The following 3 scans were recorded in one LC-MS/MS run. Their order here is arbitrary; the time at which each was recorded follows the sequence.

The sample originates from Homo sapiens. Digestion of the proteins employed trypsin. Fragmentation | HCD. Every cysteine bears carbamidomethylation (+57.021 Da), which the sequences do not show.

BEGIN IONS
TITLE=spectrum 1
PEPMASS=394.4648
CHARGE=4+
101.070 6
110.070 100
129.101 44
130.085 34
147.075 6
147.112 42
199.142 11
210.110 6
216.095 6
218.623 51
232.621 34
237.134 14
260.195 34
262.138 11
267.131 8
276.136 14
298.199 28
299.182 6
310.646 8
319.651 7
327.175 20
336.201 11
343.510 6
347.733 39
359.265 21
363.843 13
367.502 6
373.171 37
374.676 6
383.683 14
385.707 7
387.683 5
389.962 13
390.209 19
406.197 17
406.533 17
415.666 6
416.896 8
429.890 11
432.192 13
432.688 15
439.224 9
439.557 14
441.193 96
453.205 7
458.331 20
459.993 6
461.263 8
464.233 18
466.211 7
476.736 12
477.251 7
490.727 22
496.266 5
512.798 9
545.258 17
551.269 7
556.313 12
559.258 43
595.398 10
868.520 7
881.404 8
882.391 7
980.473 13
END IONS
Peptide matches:
1. [Acetyl]-RQHSSQDVHVVLK (99%)
Assignments:
147.11	y(1)+
260.20	y(2)+
359.27	y(3)+
458.33	y(4)+
595.40	y(5)+
298.20	y(5)++
347.73	y(6)++
512.80	y(9)++
556.31	y(10)++
416.90	y(11)+++
327.18	b(2)+
464.23	b(3)+
232.62	b(3)++
551.27	b(4)+
276.14	b(4)++
319.65	b(5)++
383.68	b(6)++
441.19	b(7)++
490.73	b(8)++
559.26	b(9)++
373.17	b(9)+++
406.20	b(10)+++
439.22	b(11)+++
129.10	y(1)-H2O+
130.09	y(1)-NH3+
267.13	b(4)-H2O++
310.65	b(5)-H2O++
374.68	b(6)-H2O++
432.19	b(7)-H2O++
432.69	b(7)-NH3++
299.18	a(2)+
389.96	parent-H2O++++
390.21	parent-NH3++++
199.14	internal VV
216.10	internal SQ
237.13	internal VH
336.20	internal VHV
101.07	immonium Q
110.07	immonium H
406.53	b(10)+++ isotope
439.56	b(11)+++ isotope
Retention time: 19.3 min

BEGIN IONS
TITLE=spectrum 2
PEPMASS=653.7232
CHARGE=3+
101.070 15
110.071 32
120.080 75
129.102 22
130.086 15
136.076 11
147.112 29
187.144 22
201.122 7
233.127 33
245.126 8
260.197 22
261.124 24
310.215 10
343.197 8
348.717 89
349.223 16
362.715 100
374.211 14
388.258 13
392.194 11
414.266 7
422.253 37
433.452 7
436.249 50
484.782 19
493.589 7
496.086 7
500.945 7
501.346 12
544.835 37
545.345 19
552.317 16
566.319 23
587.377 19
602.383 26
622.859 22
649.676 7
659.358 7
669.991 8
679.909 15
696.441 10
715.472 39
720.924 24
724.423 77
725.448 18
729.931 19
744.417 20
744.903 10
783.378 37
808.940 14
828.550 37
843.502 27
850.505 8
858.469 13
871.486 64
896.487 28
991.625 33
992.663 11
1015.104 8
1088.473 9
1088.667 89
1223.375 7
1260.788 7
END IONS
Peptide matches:
1. GLRFLHFPYLLTLQLK (99%)
Assignments:
147.11	y(1)+
260.20	y(2)+
388.26	y(3)+
501.35	y(4)+
602.38	y(5)+
715.47	y(6)+
828.55	y(7)+
991.63	y(8)+
1088.67	y(9)+
544.84	y(9)++
587.38	b(5)+
724.42	b(6)+
362.72	b(6)++
871.49	b(7)+
436.25	b(7)++
484.78	b(8)++
566.32	b(9)++
622.86	b(10)++
729.93	b(12)++
850.51	b(14)++
129.10	y(1)-H2O+
130.09	y(1)-NH3+
720.92	b(12)-H2O++
843.50	a(7)+
233.13	internal PY-CO
261.12	internal PY
343.20	internal TLQ
101.07	immonium Q
110.07	immonium H
120.08	immonium F
136.08	immonium Y
Retention time: 57.6 min

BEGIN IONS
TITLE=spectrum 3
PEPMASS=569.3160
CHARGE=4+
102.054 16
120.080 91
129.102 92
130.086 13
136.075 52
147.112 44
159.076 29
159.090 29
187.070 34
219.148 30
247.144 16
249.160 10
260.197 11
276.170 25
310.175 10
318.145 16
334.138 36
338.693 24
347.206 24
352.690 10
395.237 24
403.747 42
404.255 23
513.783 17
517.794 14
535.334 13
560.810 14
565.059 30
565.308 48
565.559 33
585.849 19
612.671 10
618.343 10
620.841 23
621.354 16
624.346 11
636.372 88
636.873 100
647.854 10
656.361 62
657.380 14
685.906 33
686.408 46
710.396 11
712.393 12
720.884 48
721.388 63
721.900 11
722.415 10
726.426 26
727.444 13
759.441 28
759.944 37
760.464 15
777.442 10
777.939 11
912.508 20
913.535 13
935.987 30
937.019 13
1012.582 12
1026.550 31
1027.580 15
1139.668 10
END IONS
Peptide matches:
1. KFKPGYLEATLNWFRLYK (99%)
Assignments:
147.11	y(1)+
310.18	y(2)+
726.43	y(5)+
912.51	y(6)+
1026.55	y(7)+
513.78	y(7)++
620.84	y(9)++
656.36	y(10)++
720.88	y(11)++
935.99	y(15)++
276.17	b(2)+
517.79	b(9)++
129.10	y(1)-H2O+
130.09	y(1)-NH3+
647.85	y(10)-NH3++
352.69	b(6)-NH3++
565.06	parent-NH3++++
318.15	internal PGY
102.05	immonium E
120.08	immonium F
136.08	immonium Y
159.09	immonium W
565.31	parent-NH3++++ isotope
565.56	parent-NH3++++ 2nd isotope
721.39	y(11)++ isotope
Retention time: 50.4 min